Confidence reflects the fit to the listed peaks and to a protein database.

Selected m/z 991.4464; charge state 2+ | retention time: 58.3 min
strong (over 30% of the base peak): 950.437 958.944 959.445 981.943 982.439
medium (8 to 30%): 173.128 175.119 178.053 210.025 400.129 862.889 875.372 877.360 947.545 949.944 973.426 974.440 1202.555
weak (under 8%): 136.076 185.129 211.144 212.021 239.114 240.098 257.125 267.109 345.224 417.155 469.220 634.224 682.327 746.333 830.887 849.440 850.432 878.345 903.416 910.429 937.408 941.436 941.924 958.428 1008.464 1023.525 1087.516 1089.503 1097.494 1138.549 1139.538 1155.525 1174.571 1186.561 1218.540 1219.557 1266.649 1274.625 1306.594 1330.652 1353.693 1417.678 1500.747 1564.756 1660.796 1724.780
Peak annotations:
175.12  y1 +R
469.22  y3 +FM[Oxidation]
746.33  y5 +NY
875.37  y6 +E
974.44  y7 +V
1087.52  y8 +I
1202.56  y9 +D
1330.65  y10 +K
1417.68  y11 +S
1564.76  y12 +F
1724.78  y13 +C[Carbamidomethyl]
862.89  y13++
257.13  b2 +QQ
417.16  b3 +C[Carbamidomethyl]
682.33  y5-CH4SO
1023.53  y8-CH4SO
1138.55  y9-CH4SO
1266.65  y10-CH4SO
1500.75  y12-CH4SO
239.11  b2-H2O
240.10  b2-NH3
400.13  b3-NH3
634.22  b5-NH3
877.36  b7-NH3
1089.50  b9-NH3
1218.54  b10-NH3
981.94  p-H2O++
982.44  p-NH3++
136.08  Imm-Y
Best match: QQC[Carbamidomethyl]FSKDIVENYFM[Oxidation]R selected as M+1
Probability correct: 0.90
Modified residues: carbamidomethylation on C3 and oxidation on M14
Share of listed intensity explained: 44%
Bonds covered: 11 of 14
Source protein: Transcription intermediary factor 1-beta (TRIM28, Q13263)
Measured neutral mass: 1980.878 Da (M+1 peak)
Stretches of unproven order: N11-Y12, F13-M14

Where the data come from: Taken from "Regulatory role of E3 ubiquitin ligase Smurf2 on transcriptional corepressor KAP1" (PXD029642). Sampled organism(s): Homo sapiens. Protein cleavage by trypsin. MS/MS on Q Exactive, fragmentation by HCD.